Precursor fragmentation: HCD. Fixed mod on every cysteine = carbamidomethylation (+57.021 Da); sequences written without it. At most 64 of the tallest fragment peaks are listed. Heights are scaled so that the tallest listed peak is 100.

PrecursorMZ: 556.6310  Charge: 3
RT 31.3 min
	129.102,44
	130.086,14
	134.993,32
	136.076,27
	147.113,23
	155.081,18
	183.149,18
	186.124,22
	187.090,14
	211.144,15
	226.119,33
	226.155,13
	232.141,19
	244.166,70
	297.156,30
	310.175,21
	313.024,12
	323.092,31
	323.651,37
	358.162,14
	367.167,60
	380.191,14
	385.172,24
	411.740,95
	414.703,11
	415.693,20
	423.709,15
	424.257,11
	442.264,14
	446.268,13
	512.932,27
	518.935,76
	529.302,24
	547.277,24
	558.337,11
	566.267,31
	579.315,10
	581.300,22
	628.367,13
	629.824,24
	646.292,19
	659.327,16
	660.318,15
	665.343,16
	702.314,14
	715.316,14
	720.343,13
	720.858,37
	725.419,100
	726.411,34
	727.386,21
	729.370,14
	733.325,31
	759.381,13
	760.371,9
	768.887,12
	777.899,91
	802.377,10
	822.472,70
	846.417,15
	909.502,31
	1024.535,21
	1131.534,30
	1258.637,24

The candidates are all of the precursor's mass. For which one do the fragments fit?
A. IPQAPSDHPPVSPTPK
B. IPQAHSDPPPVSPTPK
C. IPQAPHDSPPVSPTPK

C
Matched b and y ions per candidate: 17 for A, 16 for B and 21 for C.

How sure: 99%
Assigned peaks:
129.102 → y1-H2O
130.086 → y1-NH3
147.113 → y1
183.149 → a2
211.144 → b2
226.119 → internal PQ
226.155 → y2-H2O
244.166 → y2
297.156 → internal PQA
380.191 → b7(2+)
411.740 → y8(2+)
414.703 → b8-H2O(2+)
423.709 → b8(2+)
424.257 → y4-H2O
442.264 → y4
518.935 → y15(3+)
529.302 → y5
579.315 → internal PPVSPT
581.300 → y11(2+)
628.367 → y6
629.824 → y12(2+)
646.292 → internal PQAPHD
665.343 → y13(2+)
720.858 → y14-NH3(2+)
725.419 → y7
729.370 → y14(2+)
759.381 → b7
768.887 → y15-H2O(2+)
777.899 → y15(2+)
822.472 → y8
846.417 → b8
909.502 → y9
1024.535 → y10
1258.637 → y12